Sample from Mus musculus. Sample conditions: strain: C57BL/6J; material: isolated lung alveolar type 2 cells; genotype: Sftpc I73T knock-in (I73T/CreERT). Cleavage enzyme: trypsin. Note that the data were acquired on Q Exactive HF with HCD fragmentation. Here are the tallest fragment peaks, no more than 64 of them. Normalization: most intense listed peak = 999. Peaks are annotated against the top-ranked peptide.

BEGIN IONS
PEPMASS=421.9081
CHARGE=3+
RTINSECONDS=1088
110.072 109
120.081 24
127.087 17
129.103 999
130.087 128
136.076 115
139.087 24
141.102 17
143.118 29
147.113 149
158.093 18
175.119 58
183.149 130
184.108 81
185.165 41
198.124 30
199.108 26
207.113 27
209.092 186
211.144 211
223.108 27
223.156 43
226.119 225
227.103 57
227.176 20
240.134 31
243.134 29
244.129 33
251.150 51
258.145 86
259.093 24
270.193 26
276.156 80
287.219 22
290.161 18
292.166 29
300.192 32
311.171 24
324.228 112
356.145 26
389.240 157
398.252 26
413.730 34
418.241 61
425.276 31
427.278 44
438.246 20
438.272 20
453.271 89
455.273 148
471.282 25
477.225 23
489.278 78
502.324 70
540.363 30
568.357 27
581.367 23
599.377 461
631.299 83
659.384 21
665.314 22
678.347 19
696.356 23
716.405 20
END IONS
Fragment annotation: 147.11: y1 | 438.27: y3 | 696.36: y5 | 270.19: b2 | 398.25: b3 | 455.27: b4 | 568.36: b5 | 129.10: y1-H2O | 130.09: y1-NH3 | 678.35: y5-H2O | 127.09: b2-NH3 2+ | 438.25: b4-NH3 | 427.28: a4 | 540.36: a5 | 136.08: imm Y
Assignment: RIQGIEEYKK
Probability: 0.99
Other possibilities: n/a
Chemical formula: C56H94N16O17
Cleavages seen: 6 of 9
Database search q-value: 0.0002
Taxon: Mus musculus
Observed mass: 1262.702 Da
Order not shown by the fragments: R1-I2, Y8-K9
Looks chimeric with: QGGLAGSVR (2+), giving 175.12: y1 | 418.24: y4 | 489.28: y5 | 659.38: y7 | 716.41: y8